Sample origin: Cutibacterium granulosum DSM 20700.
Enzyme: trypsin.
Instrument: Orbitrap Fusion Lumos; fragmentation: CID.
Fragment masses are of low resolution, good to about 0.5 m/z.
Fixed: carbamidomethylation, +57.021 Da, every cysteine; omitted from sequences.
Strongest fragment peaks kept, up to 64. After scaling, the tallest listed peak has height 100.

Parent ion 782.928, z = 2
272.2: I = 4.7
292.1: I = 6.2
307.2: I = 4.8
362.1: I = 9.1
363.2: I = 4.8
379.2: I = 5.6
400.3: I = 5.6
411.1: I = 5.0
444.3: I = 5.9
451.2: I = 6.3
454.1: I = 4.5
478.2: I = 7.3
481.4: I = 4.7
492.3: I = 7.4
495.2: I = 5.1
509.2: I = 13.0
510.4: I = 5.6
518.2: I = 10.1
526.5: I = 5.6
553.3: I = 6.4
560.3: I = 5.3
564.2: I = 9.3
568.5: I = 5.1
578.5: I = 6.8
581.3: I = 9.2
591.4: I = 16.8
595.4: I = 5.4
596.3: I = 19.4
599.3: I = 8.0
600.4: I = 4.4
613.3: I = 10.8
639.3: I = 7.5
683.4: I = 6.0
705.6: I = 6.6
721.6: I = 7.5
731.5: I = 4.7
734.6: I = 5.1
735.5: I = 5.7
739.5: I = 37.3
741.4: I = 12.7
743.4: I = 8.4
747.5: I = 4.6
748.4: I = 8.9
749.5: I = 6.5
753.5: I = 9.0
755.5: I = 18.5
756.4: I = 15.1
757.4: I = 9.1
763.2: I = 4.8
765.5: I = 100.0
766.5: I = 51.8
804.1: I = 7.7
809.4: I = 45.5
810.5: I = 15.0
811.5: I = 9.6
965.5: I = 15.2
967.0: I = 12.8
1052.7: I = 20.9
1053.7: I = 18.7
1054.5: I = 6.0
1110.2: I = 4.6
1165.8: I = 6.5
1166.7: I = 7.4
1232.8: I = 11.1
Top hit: SIAQISGVPIHEWK (0.99)
Calculated monoisotopic mass: 1563.8409 Da; Intensity explained: 27%; Bond coverage: 8 of 13; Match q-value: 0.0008; Protein: L-lactate dehydrogenase (ldh, U1FA75); Species: Cutibacterium granulosum; Observed mass: 1563.841 Da; Specificity: one end was not made by the enzyme; Order taken from the database: I2-A3, G7-V8, P9-I10, H11-E12, W13-K14
Fragment annotation: b3 at 272.2 | b4 at 400.3 | y3-H2O at 444.3 | b5-H2O at 495.2 | y4-H2O at 581.3 | y4 at 599.3 | b7-H2O at 639.3 | y13++ at 739.5 | y6 at 809.4 | y6 M+1 at 810.5 | y8 at 965.5 | y9 at 1052.7 | y10 at 1165.8 | b12 at 1232.8